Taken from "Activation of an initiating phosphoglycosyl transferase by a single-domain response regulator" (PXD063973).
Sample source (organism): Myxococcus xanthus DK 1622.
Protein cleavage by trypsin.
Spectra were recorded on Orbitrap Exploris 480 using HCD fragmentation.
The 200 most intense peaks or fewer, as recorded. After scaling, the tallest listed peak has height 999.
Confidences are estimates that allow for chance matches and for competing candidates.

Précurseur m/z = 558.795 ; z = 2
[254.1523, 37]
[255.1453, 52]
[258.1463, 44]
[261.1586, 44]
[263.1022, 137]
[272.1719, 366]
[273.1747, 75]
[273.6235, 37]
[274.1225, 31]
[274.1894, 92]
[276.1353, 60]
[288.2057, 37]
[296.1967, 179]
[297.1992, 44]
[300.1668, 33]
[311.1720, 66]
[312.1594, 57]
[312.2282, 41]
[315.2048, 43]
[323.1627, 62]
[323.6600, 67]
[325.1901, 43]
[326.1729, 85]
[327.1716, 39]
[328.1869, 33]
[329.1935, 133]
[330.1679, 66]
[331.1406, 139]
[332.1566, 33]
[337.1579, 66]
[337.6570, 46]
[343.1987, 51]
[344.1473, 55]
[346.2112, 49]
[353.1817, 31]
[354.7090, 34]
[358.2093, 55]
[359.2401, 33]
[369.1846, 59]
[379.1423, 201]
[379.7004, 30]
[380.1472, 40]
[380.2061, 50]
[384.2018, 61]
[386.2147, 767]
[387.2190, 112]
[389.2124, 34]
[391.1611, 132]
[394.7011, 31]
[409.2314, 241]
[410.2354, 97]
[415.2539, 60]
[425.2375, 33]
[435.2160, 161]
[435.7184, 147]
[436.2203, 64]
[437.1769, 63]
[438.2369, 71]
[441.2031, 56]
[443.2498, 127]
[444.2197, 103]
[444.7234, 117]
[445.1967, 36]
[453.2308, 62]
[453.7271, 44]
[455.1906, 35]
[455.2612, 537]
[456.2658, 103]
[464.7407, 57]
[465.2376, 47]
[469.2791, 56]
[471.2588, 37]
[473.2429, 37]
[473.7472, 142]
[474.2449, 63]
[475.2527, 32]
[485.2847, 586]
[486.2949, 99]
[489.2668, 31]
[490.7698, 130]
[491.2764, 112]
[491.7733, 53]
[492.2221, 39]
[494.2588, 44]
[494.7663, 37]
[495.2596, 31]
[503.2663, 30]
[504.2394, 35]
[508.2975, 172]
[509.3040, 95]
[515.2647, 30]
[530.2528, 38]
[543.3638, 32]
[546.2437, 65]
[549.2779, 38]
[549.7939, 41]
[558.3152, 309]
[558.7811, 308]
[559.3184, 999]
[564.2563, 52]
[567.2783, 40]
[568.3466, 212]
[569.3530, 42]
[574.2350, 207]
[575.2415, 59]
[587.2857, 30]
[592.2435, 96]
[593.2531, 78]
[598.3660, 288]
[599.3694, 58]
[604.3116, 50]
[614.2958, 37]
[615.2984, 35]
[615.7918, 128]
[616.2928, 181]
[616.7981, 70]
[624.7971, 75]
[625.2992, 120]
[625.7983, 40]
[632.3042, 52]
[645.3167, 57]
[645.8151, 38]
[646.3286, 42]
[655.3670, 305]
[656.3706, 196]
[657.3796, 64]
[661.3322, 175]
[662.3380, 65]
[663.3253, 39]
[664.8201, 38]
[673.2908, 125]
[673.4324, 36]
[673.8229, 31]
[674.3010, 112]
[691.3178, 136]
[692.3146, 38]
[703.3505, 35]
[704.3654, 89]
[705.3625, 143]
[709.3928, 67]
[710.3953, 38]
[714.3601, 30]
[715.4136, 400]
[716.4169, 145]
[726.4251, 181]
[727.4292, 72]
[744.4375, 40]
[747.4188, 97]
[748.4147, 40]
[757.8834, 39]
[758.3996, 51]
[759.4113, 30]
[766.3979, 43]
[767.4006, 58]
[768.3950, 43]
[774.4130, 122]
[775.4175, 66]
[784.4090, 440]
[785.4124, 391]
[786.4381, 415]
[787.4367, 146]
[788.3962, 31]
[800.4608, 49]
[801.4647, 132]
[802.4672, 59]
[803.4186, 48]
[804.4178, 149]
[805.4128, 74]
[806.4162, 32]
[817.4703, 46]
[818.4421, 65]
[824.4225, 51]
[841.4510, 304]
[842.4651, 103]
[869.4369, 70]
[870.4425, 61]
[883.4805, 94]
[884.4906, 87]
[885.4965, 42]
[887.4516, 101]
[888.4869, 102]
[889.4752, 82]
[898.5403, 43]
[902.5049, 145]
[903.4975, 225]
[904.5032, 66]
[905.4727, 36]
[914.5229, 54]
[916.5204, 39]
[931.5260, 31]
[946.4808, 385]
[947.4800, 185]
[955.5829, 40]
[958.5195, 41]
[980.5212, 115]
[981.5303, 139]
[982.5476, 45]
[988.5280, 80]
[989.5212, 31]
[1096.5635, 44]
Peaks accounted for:
329.1935: y3 +PGR
386.2147: y4 +G
485.2847: y5 +V
598.3660: y6 +L
726.4251: y7 +Q
841.4510: y8 +D
988.5280: y9 +F
276.1353: b3 +GAF
391.1611: b4 +D
632.3042: b6 +QL
788.3962: b8 +VG
369.1846: y4-NH3
709.3928: y7-NH3
824.4225: y8-NH3
614.2958: b6-H2O
604.3116: a6
549.7939: prec-H2O²⁺
254.1523: int. VGP
311.1720: int. VGPG
387.2190: y4+i
599.3694: y6+i
710.3953: y7-NH3+i
727.4292: y7+i
Top candidate: GAFDQLVGPGR, probability 0.99
Chemical formula: C49H77N15O15
Calculated monoisotopic mass: 1115.5724 Da
Share of listed intensity explained: 16%
Bonds covered: 7 of 10
Protein match: Phytanoyl-CoA dioxygenase (MXAN_4531, Q1D3S4)
Residues: 75-85
Residues the ladder does not order: G1-A2, P9-R11
Probably mixed in: ETSHHVLTVEDPVEFVHPR, 4+, precursor 557.78. Ions: y2 272.1719, y3 409.2314, b4 455.1906, y4 508.2975, b5 592.2435, y5 655.3670, b6 691.3178, y6 784.4090, y7 883.4805